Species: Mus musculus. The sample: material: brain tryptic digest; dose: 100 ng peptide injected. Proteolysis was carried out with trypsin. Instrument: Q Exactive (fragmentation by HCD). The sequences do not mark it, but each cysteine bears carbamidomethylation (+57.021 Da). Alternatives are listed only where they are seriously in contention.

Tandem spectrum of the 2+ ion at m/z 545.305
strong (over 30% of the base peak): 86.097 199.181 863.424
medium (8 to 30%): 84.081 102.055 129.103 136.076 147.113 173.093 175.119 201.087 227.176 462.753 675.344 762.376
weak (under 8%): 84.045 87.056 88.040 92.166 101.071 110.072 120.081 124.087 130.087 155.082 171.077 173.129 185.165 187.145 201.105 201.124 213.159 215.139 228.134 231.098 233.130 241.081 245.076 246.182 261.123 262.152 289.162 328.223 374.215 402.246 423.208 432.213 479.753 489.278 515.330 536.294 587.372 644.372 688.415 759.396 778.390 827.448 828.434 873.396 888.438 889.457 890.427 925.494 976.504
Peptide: ILTSGENLSR
Est. probability: 99%
Mods: none; Molecular formula: C45H80N14O17; Monoisotopic mass: 1088.5826 Da; Explained intensity: 57%; Bonds covered: 7 of 9; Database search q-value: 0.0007; Protein: Glutathione S-transferase LANCL1 (Lancl1, O89112); Protein positions: 186-195; Neutral mass: 1088.595 Da; Order not shown by the fragments: G5-E6, N7-L8
Assigned peaks: imm. L/I (86.097), y8 (863.424), a2 (199.181), b2 (227.176), y7 (762.376), y1 (175.119), imm. E (102.055), y6 (675.344), y9 (976.504), imm. E-H2O (84.045), internal LS-CO (173.129), precursor-H2O^2 (536.294), internal NL (228.134), internal LT (215.139), y9-H2O^2 (479.753), internal LS (201.124), internal LT-CO (187.145), y4 (489.278), imm. N (87.056), y8-H2O^2 (423.208), b3 (328.223), y2 (262.152), y8^2 (432.213)